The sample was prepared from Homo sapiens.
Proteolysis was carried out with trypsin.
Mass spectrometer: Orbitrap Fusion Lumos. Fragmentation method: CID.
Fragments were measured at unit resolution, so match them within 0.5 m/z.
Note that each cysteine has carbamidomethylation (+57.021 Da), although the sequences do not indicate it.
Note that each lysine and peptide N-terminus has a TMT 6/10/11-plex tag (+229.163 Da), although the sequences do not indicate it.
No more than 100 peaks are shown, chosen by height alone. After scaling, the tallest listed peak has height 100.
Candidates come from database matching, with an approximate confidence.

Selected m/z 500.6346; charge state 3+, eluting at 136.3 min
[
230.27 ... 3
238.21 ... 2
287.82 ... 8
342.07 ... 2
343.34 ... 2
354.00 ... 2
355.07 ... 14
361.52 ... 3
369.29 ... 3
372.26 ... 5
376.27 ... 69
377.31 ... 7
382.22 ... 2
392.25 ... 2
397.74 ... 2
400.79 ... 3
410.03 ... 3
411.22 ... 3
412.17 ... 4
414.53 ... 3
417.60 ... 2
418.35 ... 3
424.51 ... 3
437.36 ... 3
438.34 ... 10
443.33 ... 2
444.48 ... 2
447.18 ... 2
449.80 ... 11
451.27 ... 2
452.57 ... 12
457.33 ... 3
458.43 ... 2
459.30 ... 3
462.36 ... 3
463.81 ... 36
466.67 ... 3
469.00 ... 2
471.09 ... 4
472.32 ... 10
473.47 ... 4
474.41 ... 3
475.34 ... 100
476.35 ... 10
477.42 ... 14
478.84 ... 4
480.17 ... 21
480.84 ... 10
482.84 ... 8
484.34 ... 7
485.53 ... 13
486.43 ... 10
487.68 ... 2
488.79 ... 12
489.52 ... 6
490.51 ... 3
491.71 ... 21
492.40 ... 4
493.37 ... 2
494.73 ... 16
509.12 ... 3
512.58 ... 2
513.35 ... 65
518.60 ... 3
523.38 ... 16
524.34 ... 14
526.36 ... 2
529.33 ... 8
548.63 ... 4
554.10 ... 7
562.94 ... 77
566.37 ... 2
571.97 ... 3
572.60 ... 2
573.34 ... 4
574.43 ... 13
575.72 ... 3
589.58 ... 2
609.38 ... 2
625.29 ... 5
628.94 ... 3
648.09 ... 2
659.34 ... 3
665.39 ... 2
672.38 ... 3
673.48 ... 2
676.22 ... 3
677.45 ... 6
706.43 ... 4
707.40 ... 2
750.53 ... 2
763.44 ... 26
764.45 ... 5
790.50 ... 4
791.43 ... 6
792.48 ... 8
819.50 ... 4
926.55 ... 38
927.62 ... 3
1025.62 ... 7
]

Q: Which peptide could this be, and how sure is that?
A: VDVYGYVVK (0.99)

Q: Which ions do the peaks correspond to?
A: 475.34 [y2]; 562.94 [b8++]; 376.27 [y1]; 513.35 [b7++]; 926.55 [b6]; 463.81 [b6++]; 763.44 [b5]; 494.73 [prec-H2O+++]; 574.43 [y3]; 476.35 [y2 13C]; 287.82 [y3++]; 377.31 [y1 13C]; 1025.62 [b7]; 764.45 [b5 13C]; 706.43 [b4]; 457.33 [y2-H2O]; 927.62 [b6 13C]; 369.29 [y4++]; 707.40 [b4 13C]

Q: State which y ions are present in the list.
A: y1, y2, y3 and y4.

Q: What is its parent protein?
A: Receptor-type tyrosine-protein phosphatase C (PTPRC, P08575), residues 879 to 887.

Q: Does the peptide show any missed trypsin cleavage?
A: It has none.